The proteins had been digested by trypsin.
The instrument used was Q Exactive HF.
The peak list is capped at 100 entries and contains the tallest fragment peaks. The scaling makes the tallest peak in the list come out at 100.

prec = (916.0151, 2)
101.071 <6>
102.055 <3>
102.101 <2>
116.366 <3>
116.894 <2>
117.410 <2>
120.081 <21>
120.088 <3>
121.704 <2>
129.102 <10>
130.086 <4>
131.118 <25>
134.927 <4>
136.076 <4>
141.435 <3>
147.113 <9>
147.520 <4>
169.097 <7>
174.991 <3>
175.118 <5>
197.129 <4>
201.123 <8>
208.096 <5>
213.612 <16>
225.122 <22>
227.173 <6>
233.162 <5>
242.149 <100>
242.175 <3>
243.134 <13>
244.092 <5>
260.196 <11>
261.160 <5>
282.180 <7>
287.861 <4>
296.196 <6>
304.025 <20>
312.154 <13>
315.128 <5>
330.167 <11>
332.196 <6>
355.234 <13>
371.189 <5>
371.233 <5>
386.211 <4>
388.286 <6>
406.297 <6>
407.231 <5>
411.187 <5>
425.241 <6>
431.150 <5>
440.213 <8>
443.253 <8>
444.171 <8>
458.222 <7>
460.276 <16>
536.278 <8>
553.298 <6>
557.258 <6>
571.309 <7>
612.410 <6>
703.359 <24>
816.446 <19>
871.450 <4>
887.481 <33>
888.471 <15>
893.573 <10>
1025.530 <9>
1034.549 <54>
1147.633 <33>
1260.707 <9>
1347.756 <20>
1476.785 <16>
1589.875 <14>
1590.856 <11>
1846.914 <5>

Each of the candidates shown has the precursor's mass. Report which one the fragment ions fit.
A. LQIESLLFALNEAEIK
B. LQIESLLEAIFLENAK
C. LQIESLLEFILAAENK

LQIESLLFALNEAEIK, listed as A. Matched b and y ions per candidate: 15 for A, 11 for B and 11 for C.

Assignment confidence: 0.99
Annotated peaks: 147.11 (y1) | 260.20 (y2) | 460.28 (y4) | 703.36 (y6) | 816.45 (y7) | 887.48 (y8) | 1034.55 (y9) | 1147.63 (y10) | 1260.71 (y11) | 1347.76 (y12) | 1476.79 (y13) | 1589.88 (y14) | 242.15 (b2) | 355.23 (b3) | 571.31 (b5) | 129.10 (y1-H2O) | 130.09 (y1-NH3) | 443.25 (y4-NH3) | 225.12 (b2-NH3) | 553.30 (b5-H2O) | 201.12 (internal-SL) | 227.17 (internal-LL) | 233.16 (internal-LF-CO) | 243.13 (internal-IE) | 244.09 (internal-NE) | 261.16 (internal-LF) | 312.15 (internal-IES-H2O) | 315.13 (internal-NEA) | 330.17 (internal-IES) | 332.20 (internal-LFA) | 371.19 (internal-QIE) | 444.17 (internal-NEAE) | 458.22 (internal-QIES) | 101.07 (imm Q) | 102.06 (imm E) | 120.08 (imm F)